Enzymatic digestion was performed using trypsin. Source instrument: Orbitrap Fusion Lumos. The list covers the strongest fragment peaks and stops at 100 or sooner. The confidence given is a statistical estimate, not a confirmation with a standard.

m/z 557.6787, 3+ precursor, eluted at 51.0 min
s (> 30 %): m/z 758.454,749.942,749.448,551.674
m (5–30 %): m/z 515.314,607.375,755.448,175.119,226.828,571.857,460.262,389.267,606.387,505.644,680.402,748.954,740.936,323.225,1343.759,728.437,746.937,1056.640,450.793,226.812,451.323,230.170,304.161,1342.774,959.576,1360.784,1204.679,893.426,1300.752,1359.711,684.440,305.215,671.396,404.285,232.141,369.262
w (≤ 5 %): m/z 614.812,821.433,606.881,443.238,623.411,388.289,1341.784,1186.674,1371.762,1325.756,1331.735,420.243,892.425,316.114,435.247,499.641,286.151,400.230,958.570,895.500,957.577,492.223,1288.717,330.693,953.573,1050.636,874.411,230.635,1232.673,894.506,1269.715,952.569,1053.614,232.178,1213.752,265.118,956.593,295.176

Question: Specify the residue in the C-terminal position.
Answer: Arginine [R].

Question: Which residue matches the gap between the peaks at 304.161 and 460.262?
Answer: The spacing of 156.101 matches arginine (R), whose residue mass is 156.101.

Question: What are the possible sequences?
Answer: {"[+304.2071]-VLK[+304.2071]FDRER": "very likely, 85%"}

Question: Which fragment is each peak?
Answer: 175.119 -> y1, 230.635 -> y3(2+), 286.151 -> y2-18, 304.161 -> y2, 305.215 -> whole tag, 404.285 -> b1, 443.238 -> y3-17, 460.262 -> y3, 551.674 -> parent-18(3+), 606.387 -> b5(2+), 684.440 -> b6(2+), 748.954 -> b7(2+)

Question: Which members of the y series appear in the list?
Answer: y1, y2 and y3.